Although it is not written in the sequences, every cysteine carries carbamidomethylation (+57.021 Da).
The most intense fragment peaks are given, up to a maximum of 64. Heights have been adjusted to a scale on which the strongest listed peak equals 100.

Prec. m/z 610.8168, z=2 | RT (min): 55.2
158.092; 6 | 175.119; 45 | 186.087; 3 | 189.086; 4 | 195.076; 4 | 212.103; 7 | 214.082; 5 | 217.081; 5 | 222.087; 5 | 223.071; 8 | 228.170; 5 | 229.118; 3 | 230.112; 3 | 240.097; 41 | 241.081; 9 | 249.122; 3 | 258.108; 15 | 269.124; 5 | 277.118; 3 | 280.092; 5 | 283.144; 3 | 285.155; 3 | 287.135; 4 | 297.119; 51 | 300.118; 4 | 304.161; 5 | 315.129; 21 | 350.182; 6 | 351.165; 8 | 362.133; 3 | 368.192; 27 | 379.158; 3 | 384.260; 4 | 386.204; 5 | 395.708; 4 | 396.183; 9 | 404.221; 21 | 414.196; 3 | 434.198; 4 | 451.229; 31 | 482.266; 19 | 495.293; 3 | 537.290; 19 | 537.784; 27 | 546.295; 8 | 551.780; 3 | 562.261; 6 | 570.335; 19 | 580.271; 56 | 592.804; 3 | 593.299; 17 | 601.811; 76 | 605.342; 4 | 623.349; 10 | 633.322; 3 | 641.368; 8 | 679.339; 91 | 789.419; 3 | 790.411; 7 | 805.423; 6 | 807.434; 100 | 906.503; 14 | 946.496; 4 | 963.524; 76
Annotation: y1-NH3 158.092, y1 175.119, internal QG 186.087, internal VK 228.170, internal VE 229.118, a2 230.112, b2-H2O 240.097, b2-NH3 241.081, internal EF-CO 249.122, b2 258.108, internal EF 277.118, internal QGV 285.155, a3 287.135, b3-H2O 297.119, y2 304.161, b3 315.129, internal GVKV 384.260, a4 386.204, y6-NH3(2+) 395.708, b4-H2O 396.183, y6(2+) 404.221, b4 414.196, y3-NH3 434.198, y3 451.229, y8(2+) 482.266, y9-H2O(2+) 537.290, y9-NH3(2+) 537.784, y9(2+) 546.295, y4-H2O 562.261, y4 580.271, precursor-H2O(2+) 601.811, b6-H2O 623.349, y5 679.339, y6-H2O 789.419, y6-NH3 790.411, y6 807.434, y7 906.503, y8-NH3 946.496, y8 963.524
Call: EQGVKVEFER, probability 99%
Mods: none; Chemical formula: C53H85N15O18; Calculated mass: 1219.6197 Da; Precursor mass error: -0.5 ppm; Explained intensity: 83%; Cleavages seen: 9 of 9; Taxon: Ruegeria pomeroyi

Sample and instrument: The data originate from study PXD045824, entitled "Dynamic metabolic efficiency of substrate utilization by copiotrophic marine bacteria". Species listed for the study: Alteromonas macleodii and Ruegeria pomeroyi DSS-3. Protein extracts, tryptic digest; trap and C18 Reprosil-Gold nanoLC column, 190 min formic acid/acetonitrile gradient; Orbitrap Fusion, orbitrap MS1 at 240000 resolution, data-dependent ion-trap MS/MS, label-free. Experimental condition: strain: DSS-3; material: cells; medium: acetate. Proteolysis: trypsin. Spectrometer: Orbitrap Fusion.